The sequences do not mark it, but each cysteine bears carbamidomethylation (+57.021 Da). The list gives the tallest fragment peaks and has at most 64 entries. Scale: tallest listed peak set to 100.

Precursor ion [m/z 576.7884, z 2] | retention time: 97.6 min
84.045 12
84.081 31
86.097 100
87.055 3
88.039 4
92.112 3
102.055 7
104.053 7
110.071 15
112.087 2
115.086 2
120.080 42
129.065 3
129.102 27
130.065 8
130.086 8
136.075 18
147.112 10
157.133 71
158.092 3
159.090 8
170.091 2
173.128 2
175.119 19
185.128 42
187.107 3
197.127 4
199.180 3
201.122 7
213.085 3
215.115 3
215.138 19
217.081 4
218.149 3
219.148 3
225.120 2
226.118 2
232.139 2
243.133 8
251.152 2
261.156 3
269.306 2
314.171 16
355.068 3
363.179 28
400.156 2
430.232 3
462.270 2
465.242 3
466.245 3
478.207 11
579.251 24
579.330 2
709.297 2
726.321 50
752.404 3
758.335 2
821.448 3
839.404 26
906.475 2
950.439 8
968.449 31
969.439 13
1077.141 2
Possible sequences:
#1 AIEIFTDMGR, 99%
Mods: none
Monoisotopic mass: 1151.5645 Da
Precursor error: -1.9 ppm
Matched intensity: 71%
Bonds covered: 8 of 9
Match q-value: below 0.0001
Assigned peaks:
| m/z | ion |
|---|---|
| 84.045 | immonium E-H2O |
| 86.097 | immonium L/I |
| 88.039 | immonium D |
| 102.055 | immonium E |
| 104.053 | immonium M |
| 112.087 | immonium R-NH3 |
| 120.080 | immonium F |
| 157.133 | a2 |
| 158.092 | y1-NH3 |
| 175.119 | y1 |
| 185.128 | b2 |
| 215.115 | y2-NH3 |
| 215.138 | int IE-CO |
| 217.081 | int TD |
| 225.120 | int IE-H2O |
| 232.139 | y2 |
| 243.133 | int IE |
| 314.171 | b3 |
| 363.179 | y3 |
| 478.207 | y4 |
| 579.251 | y5 |
| 709.297 | y6-NH3 |
| 726.321 | y6 |
| 839.404 | y7 |
| 950.439 | y8-H2O |
| 968.449 | y8 |

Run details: Sample: Mytilus edulis. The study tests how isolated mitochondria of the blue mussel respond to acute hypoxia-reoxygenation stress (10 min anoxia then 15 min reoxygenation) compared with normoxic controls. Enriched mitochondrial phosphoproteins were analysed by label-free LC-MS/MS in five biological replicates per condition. Conditions of this sample: material: digestive gland mitochondria; extract: phosphoprotein enrichment; treatment: hypoxia-reoxygenation (10 min anoxia, 15 min reoxygenation). The enzyme used for digestion was trypsin. Data acquired on Q Exactive.